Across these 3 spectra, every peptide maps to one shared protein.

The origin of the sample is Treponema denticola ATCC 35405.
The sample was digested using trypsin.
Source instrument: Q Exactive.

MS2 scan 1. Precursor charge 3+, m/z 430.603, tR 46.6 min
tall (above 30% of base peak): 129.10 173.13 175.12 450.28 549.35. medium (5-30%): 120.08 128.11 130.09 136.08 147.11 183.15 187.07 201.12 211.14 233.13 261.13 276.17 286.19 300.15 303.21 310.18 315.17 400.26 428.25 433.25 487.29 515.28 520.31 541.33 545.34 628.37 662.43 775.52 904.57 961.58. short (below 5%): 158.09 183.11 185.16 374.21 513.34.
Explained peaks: 173.13 a2, 450.28 y3, 549.35 y4, 175.12 y1, 961.58 y8, 662.43 y5, 428.25 int. KGEL, 303.21 y2, 120.08 immonium F, 515.28 b5, 286.19 y2-NH3, 628.37 b6, 300.15 int. GEL, 775.52 y6, 433.25 y3-NH3, 545.34 y9^2, 201.12 b2, 276.17 int. FK, 187.07 int. GE, 315.17 int. KGE, 904.57 y7, 158.09 y1-NH3, 183.11 b2-H2O
Putative peptide: TVKGELLVFKR
Estimated probability: 99%

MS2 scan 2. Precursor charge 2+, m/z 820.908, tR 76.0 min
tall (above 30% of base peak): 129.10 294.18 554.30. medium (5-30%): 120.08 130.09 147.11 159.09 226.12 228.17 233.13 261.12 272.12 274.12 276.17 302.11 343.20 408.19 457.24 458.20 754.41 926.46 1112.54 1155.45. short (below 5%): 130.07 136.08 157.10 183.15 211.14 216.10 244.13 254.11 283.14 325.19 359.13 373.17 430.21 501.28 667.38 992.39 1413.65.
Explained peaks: 129.10 y1-H2O, 554.30 y4, 294.18 y2, 261.12 int. PY, 159.09 immonium W, 233.13 int. PY-CO, 120.08 immonium F, 343.20 b3, 147.11 y1, 408.19 int. PYF, 926.46 y8, 228.17 b2, 302.11 int. DW, 130.09 y1-NH3, 457.24 y3, 1112.54 y9, 276.17 y2-H2O, 754.41 y6, 274.12 int. DW-CO, 359.13 int. WGD, 136.08 immonium Y, 244.13 int. KD, 211.14 b2-NH3, 667.38 y5, 373.17 int. WW, 430.21 int. KDW, 1413.65 y11, 325.19 b3-H2O
Putative peptide: VKDWWGDSLPYFK
Estimated probability: 99%

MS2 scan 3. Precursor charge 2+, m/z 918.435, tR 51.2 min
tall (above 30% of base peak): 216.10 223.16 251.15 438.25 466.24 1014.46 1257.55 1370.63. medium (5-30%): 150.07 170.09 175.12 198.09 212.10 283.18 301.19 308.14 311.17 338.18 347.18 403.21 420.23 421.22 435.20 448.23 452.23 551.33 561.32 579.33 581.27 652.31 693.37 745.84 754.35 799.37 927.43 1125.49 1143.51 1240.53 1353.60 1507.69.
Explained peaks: 1257.55 y10, 1370.63 y11, 466.24 b5, 438.25 a5, 251.15 int. LH, 1014.46 y8, 216.10 b3, 223.16 int. LH-CO, 1507.69 y12, 452.23 y3, 1143.51 y9, 175.12 y1, 579.33 b6, 551.33 a6, 754.35 y12^2, 799.37 y6, 652.31 y5, 1240.53 y10-NH3, 448.23 b5-H2O, 198.09 b3-H2O, 581.27 y4, 338.18 y2, 927.43 y7, 1353.60 y11-NH3, 435.20 y3-NH3, 311.17 b4-H2O, 745.84 y12-NH3^2, 561.32 b6-H2O, 693.37 b7, 1125.49 y9-H2O
Putative peptide: GGTLHLNESQFAENYR
Estimated probability: 99%

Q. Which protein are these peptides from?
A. Oligopeptide/dipeptide ABC transporter, periplasmic peptide-binding protein, putative (TDE_0985, Q73P15).

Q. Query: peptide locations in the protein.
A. GGTLHLNESQFAENYR (87-102), TVKGELLVFKR (264-274), VKDWWGDSLPYFK (275-287).

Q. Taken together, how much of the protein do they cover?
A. Sequence coverage is 6% (40 of 645 residues).